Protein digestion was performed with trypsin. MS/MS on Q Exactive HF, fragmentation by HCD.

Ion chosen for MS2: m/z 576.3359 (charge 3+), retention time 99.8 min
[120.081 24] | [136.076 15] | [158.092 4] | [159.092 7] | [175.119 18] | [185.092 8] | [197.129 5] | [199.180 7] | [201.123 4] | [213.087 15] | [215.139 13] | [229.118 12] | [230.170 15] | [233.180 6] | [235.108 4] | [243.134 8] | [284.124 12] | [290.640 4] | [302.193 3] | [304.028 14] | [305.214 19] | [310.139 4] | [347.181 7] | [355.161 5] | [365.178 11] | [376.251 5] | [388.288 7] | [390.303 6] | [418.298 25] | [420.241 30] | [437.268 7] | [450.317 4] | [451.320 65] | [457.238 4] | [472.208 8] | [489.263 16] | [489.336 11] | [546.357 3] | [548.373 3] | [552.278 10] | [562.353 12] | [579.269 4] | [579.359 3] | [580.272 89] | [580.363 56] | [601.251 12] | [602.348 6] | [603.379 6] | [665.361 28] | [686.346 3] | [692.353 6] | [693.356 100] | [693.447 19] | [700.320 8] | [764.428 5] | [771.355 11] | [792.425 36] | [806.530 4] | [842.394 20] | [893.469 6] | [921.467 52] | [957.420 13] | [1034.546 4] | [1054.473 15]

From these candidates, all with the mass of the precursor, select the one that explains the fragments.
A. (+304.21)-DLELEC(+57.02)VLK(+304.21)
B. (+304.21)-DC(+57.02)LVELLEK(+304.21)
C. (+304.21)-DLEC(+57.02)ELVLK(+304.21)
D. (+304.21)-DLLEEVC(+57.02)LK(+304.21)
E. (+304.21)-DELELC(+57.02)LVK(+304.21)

Answer: B
b and y ion matches: 2 for A, 10 for B, 2 for C, 2 for D and 2 for E.

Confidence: very high
Fragment matches:
451.320  y1+
580.363  y2+
693.447  y3+
806.530  y4+
420.241  b1+
580.272  b2+
693.356  b3+
792.425  b4+
921.467  b5+
1034.546  b6+
562.353  y2-H2O+
552.278  a2+
665.361  a3+
764.428  a4+
893.469  a5+
201.123  internal VE-CO
215.139  internal EL-CO
229.118  internal VE
243.134  internal EL
305.214  intact tag